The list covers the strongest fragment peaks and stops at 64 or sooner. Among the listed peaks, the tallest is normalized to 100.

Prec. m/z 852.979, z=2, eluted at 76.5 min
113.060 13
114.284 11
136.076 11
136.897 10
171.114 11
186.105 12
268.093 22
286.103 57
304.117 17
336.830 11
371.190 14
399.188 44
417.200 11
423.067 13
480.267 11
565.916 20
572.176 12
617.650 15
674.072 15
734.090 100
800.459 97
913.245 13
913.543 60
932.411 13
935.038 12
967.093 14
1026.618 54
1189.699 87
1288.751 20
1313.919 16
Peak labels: y7 at 800.459; y8 at 913.543; y9 at 1026.618; y10 at 1189.699; y11 at 1288.751; b3 at 304.117; b4 at 417.200; b3-H2O at 286.103; b4-H2O at 399.188; int. LG at 171.114; imm(Y) at 136.076
Candidate: DTSLVYILGLNDILR - 90%
PTMs: none
Formula: C77H129N19O24
Theoretical neutral mass: 1703.9458 Da
Bond coverage: 6 of 14
Measured neutral mass: 1703.943 Da
Residues whose order the peaks leave open: D1-S3, G9-R15

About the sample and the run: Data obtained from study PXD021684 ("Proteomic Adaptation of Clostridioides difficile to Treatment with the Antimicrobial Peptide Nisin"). Origin (species): Clostridioides difficile 630. The sample: strain: 630Δerm; genotype: wild type; material: cells; medium: brain heart infusion; treatment: none (control, before nisin); time: 0 min; extract: membrane fraction; method: Q Exactive, top10 DDA. Protease used: trypsin. Peptide fragmentation: HCD.